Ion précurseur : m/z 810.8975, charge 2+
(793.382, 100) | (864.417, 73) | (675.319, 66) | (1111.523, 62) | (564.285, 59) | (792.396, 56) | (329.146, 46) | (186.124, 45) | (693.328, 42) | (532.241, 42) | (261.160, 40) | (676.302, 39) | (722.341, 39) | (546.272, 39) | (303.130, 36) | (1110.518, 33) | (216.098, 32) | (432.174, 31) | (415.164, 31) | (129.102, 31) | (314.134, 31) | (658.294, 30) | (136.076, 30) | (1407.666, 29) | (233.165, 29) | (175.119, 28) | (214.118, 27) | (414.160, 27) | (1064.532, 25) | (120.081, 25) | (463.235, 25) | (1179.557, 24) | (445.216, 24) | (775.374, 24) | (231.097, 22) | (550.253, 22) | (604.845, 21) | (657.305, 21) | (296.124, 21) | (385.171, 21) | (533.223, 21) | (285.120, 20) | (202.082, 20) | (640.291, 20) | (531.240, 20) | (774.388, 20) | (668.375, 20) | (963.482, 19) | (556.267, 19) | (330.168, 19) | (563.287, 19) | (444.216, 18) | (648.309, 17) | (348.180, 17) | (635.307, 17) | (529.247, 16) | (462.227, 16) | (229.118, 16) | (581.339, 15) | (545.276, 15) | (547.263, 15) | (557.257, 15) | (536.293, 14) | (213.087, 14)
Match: (cam)-GVDLDTVAASSTSNAR (moderate)
Precursor neutral mass: 1619.780 Da
Peak annotations: 793.382 y8, 864.417 y9, 329.146 b3, 186.124 a2, 722.341 y7, 303.130 internal TSN, 1407.666 y14, 175.119 y1, 214.118 b2, 1064.532 y11, 1179.557 y12, 775.374 y8-H2O, 285.120 internal TSN-H2O, 640.291 b6-H2O, 963.482 y10, 330.168 internal LDT, 635.307 y6, 557.257 b5

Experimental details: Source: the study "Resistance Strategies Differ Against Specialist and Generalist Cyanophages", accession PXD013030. The digest was prepared with trypsin. Fragment spectra were generated by HCD and measured on Q Exactive.